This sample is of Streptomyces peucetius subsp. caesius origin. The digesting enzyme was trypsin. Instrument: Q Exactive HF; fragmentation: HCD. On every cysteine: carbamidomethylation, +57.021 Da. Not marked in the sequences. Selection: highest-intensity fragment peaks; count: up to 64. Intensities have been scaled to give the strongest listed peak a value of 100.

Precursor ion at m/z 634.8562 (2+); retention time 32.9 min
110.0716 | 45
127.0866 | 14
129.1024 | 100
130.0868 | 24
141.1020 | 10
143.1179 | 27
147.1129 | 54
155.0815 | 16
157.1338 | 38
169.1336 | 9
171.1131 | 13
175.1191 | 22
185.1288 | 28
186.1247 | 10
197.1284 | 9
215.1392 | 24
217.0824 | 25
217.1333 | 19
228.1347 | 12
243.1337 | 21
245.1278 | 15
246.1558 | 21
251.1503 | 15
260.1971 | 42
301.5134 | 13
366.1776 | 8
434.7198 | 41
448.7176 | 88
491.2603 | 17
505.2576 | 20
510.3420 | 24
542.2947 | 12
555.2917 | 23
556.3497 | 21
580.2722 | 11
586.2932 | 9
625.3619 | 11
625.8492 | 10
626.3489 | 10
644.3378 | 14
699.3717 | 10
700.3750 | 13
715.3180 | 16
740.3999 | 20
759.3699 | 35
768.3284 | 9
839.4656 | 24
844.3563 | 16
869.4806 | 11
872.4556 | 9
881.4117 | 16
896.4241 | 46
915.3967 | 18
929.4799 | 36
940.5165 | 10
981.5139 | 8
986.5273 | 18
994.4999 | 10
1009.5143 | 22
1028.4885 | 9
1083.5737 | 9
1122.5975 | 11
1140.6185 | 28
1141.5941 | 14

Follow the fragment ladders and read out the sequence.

Charge 2+ and m/z 634.8562 put the neutral mass of the precursor at 1267.698 Da.

y series, C-terminal end first, starting from the mass of water plus a proton (19.018):
y1 147.1129: +128.0951 = K
y2 260.1971: +113.0842 = L/I
y4 510.3420: +250.1449 = a gap that could be H + L/I
y5 625.3619: +115.0199 = D
y6 740.3999: +115.0380 = D
y7 839.4656: +99.0657 = V
y8 986.5273: +147.0617 = F
y9 1083.5737: +97.0464 = P
Gap from the last y ion to MH+: 185.13 = a gap that could be G + K

The b ions, taken from the N-terminus, build up from a proton (1.007):
b2 186.1247: +185.1174 = a gap that could be G + K
b(n) 644.3378: +458.2131 = a gap, not read here
b(n) 759.3699: +115.0321 = D
b(n) 896.4241: +137.0542 = H
b(n) 1009.5143: +113.0902 = L/I
b(n) 1122.5975: +113.0832 = L/I
MH+ less water exceeds the last b ion by 128.10, corresponding to K

These singly charged ions give only part of the sequence: [185.1174]PFVDDHLLK. Any L could be I.

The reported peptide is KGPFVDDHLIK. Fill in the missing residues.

185.1174 = KG (calculated 185.116)
The peptide's calculated mass is 1267.692 Da.

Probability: 99%
Peak identities:
y1	147.1129
y2	260.1971
y4	510.3420
y5	625.3619
y6	740.3999
y7	839.4656
y8	986.5273
y9	1083.5737
y9^2	542.2947
y10	1140.6185
b2	186.1247
b6	644.3378
b7	759.3699
b8	896.4241
b8^2	448.7176
b9	1009.5143
b9^2	505.2576
b10	1122.5975
y1-H2O	129.1024
y1-NH3	130.0868
a9	981.5139
precursor-H2O^2	625.8492
precursor-NH3^2	626.3489
GP-CO internal	127.0866
GP internal	155.0815
PF-CO internal	217.1333
PF internal	245.1278
HL internal	251.1503
DHL internal	366.1776
imm H	110.0716
Likely also present: ELLAECPPDAR (2+), giving y1 175.1191, b2 243.1337, y2 246.1558, y5 555.2917, y6 715.3180, y8 915.3967, y9 1028.4885